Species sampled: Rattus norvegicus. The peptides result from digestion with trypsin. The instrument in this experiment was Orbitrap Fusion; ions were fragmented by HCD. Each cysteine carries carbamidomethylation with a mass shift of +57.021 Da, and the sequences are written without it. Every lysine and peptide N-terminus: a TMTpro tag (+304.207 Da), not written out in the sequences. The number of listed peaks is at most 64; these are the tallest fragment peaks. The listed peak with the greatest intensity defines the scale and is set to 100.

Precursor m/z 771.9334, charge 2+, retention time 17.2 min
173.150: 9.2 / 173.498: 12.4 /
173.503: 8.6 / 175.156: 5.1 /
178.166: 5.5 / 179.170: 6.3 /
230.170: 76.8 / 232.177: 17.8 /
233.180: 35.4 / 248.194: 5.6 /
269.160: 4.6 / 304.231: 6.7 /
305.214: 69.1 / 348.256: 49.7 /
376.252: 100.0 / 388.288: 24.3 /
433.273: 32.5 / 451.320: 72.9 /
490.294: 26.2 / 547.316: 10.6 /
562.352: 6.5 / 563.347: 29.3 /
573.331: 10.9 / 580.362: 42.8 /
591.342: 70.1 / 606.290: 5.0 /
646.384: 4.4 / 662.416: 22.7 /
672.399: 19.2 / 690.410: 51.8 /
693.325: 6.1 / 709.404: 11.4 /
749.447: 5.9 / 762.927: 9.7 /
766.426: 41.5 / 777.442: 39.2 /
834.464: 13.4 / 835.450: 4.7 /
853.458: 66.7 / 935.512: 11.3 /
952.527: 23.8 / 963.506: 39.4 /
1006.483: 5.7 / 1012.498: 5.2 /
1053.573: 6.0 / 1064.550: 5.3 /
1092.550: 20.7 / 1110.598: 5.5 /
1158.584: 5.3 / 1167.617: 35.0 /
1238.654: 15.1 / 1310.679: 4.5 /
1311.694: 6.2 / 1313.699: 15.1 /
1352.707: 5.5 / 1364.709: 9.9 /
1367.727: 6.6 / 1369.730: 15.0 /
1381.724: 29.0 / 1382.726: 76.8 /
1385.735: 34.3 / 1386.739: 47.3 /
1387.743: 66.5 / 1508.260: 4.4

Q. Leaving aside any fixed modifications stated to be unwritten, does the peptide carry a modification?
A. No, nothing to report.

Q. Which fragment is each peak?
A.
451.320,y1
580.362,y2
709.404,y3
766.426,y4
853.458,y5
952.527,y6
1053.573,y7
1110.598,y8
1167.617,y9
376.252,b1
433.273,b2
490.294,b3
591.342,b4
690.410,b5
777.442,b6
834.464,b7
963.506,b8
1092.550,b9
562.352,y2-18
835.450,y5-18
573.331,b4-18
672.399,b5-18
348.256,a1
563.347,a4
662.416,a5
749.447,a6
935.512,a8
1064.550,a9
762.927,precursor-18^2
305.214,cleaved tag

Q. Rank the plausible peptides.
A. AGGTVSGEEK (almost certain, 99%)

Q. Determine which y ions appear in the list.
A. y1, y2, y3, y4, y5, y6, y7, y8 and y9.

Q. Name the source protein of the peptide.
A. Acylamino-acid-releasing enzyme (Apeh, P13676), residues 109 to 118.

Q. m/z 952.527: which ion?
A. What appears at m/z 952.527 is y6, namely the last 6 residues (VSGEEK), charge 1+.

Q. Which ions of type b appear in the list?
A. b1, b2, b3, b4, b5, b6, b7, b8 and b9.